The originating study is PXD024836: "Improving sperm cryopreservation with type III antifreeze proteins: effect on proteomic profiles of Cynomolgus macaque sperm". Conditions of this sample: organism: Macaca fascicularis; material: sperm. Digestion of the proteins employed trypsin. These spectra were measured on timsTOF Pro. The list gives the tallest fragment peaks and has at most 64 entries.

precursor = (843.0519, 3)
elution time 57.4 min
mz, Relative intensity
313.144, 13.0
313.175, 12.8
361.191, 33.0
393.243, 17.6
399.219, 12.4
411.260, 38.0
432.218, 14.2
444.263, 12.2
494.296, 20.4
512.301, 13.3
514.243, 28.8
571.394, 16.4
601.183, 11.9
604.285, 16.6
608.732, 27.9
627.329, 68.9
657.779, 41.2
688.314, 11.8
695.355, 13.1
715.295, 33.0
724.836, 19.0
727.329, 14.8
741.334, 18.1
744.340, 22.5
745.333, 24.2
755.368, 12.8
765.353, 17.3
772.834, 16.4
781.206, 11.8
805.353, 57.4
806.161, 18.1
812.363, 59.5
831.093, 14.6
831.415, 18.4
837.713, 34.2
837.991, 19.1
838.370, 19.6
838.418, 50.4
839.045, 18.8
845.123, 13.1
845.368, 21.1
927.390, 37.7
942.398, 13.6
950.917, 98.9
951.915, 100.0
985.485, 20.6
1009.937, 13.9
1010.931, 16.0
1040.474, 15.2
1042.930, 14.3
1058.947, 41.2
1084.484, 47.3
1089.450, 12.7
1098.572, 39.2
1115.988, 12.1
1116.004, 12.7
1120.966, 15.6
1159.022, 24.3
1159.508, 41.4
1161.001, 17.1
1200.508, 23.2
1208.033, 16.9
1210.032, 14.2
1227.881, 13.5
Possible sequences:
1. IPSITDPNFIN[+0.9840]NC[+57.0215]LDAHNEWR [moderate]
2. PISITDPNFIN[+0.9840]NC[+57.0215]LDAHNEWR [very low]
3. IPSITDPNFINN[+0.9840]C[+57.0215]LDAHNEWR [very low]
Fragment annotation for the leading candidate:
361.191  y(2)
393.243  b(4)-H2O
399.219  int(PSIT)
411.260  b(4)
494.296  b(5)-H2O
512.301  b(5)
514.243  int(PSITD)
604.285  y(4)
627.329  b(6)
657.779  y(10)^2
715.295  y(11)^2
741.334  y(5)
805.353  y(20)^3
812.363  y(6)
838.418  b(8)
845.368  y(13)^2
927.390  y(7)
942.398  y(15)-NH3^2
950.917  y(15)^2
985.485  b(9)
1010.931  b(18)-NH3^2
1040.474  y(8)
1058.947  y(17)^2
1098.572  b(10)
1159.022  y(19)^2
1200.508  y(9)